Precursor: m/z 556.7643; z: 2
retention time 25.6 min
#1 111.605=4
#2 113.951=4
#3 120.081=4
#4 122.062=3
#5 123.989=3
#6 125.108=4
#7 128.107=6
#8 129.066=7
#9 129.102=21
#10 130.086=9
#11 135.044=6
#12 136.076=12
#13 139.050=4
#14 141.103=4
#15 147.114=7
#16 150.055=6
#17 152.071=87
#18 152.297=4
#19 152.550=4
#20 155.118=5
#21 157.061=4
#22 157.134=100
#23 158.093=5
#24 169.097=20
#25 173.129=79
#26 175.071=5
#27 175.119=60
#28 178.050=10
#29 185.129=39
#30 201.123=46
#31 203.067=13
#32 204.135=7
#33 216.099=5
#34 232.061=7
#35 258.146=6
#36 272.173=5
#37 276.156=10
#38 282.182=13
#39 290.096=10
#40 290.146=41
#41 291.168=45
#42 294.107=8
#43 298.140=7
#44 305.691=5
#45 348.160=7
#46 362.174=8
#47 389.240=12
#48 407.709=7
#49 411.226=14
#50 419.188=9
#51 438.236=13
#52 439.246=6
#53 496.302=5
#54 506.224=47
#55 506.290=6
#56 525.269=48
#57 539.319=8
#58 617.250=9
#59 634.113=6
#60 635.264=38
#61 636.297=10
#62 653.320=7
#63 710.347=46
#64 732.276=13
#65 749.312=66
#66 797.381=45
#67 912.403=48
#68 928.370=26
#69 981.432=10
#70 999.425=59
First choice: ISDSGQSFSGK
Estimated confidence: confident
Modified residues: none
Elemental formula: C46H73N13O19
Theoretical neutral mass: 1111.5146 Da
Intensity explained: 38%
Bonds covered: 10 of 10
Protein match: Calcium/calmodulin-dependent protein kinase kinase 1 (CAMKK1, Q8N5S9)
Taxon: Homo sapiens
Residues whose order the peaks leave open: none
Labelled peaks:
- 173.129: a2
- 999.425: y10
- 912.403: y9
- 525.269: y5
- 710.347: y7
- 201.123: b2
- 797.381: y8
- 291.168: y3
- 129.102: y1-18
- 438.236: y4
- 981.432: y10-18
- 636.297: y6-17
- 130.086: y1-17
- 653.320: y6
- 298.140: b3-18
- 204.135: y2
- 147.114: y1
- 120.081: imm. F

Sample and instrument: Organism(s): Homo sapiens. Fragment ions were generated by HCD.